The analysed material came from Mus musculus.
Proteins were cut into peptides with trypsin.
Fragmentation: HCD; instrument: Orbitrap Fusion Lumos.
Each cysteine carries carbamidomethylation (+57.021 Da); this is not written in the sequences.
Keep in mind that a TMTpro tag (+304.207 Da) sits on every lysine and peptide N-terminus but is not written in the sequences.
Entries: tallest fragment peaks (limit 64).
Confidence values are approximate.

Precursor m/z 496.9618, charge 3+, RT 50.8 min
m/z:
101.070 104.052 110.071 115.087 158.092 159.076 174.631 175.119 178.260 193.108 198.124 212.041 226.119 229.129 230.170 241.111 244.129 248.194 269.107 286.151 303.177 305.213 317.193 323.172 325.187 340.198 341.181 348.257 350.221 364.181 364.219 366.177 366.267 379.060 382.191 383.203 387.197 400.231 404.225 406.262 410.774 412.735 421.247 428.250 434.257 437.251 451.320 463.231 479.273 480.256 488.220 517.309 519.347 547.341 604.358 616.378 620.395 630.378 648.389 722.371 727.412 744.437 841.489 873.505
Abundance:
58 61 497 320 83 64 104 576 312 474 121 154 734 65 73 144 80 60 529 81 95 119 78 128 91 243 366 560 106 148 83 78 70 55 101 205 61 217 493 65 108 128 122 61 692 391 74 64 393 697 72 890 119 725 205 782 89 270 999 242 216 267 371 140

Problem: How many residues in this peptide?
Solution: 11 amino acid residues.

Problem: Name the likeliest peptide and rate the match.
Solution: ELTPQVISAAR (confidence 0.99)

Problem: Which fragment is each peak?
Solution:
mz,ion
101.070,imm. Q
158.092,y1-17
159.076,internal SA
175.119,y1
198.124,internal PQ-28
226.119,internal PQ
229.129,y2-17
305.213,tag ion
317.193,y3
325.187,internal PQV
387.197,y4-17
404.225,y4
406.262,a1
412.735,y8-17^2
421.247,y8^2
428.250,internal QVIS
434.257,b1
517.309,y5
519.347,a2
547.341,b2
616.378,y6
620.395,a3
630.378,b3-18
648.389,b3
727.412,y7-17
744.437,y7
841.489,y8
873.505,b5

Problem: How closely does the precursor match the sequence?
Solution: Since the calculated m/z is 496.9617, the error works out to +0.2 ppm.